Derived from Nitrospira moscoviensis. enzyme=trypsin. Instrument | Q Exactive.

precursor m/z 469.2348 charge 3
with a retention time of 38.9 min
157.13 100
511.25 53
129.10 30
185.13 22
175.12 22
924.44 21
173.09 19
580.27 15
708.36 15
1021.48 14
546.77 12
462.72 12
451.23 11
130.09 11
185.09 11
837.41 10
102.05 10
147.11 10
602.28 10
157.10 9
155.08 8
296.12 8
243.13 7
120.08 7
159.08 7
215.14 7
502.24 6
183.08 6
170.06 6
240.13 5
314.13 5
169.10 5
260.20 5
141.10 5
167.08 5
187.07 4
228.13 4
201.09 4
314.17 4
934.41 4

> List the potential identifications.
ALEAPSEKEFER
Estimated confidence: 0.99

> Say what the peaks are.
102.05 -> imm E | 120.08 -> imm F | 141.10 -> internal AP-28 | 157.10 -> internal PS-28 | 157.13 -> a(2) | 167.08 -> internal PS-18 | 169.10 -> internal AP | 173.09 -> internal EA-28 | 175.12 -> y(1) | 183.08 -> internal EA-18 | 185.09 -> internal PS | 185.13 -> b(2) | 201.09 -> internal EA | 215.14 -> internal LE-28 | 243.13 -> internal LE | 296.12 -> internal PSE-18 | 314.13 -> internal PSE | 314.17 -> b(3) | 451.23 -> y(3) | 462.72 -> y(7)^2 | 502.24 -> y(8)-18^2 | 511.25 -> y(8)^2 | 546.77 -> y(9)^2 | 580.27 -> y(4) | 602.28 -> y(10)-18^2 | 708.36 -> y(5) | 837.41 -> y(6) | 924.44 -> y(7) | 1021.48 -> y(8)

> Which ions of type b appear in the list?
b2 and b3.